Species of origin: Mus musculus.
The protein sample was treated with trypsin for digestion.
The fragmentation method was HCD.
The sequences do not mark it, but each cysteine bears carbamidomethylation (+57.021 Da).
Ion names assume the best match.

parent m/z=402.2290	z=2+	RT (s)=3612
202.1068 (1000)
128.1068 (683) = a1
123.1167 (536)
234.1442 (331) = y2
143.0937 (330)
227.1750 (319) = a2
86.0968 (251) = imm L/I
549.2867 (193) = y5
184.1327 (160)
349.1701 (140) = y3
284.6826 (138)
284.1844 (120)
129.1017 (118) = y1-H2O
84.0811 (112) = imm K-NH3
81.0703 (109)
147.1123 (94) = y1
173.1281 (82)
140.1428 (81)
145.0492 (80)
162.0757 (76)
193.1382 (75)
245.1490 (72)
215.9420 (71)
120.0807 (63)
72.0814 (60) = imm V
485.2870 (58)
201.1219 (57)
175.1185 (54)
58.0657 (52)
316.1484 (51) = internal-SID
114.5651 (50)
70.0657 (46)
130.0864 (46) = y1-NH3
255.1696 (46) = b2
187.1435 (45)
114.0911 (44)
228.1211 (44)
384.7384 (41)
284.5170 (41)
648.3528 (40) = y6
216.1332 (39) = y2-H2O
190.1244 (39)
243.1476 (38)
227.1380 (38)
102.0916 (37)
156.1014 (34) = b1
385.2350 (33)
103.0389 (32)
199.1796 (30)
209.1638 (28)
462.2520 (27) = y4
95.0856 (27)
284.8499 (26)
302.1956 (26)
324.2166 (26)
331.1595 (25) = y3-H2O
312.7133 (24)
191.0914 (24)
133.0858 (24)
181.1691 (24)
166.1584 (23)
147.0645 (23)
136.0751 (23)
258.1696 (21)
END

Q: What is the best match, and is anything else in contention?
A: (ac)-LVSIDSK
How sure: 90%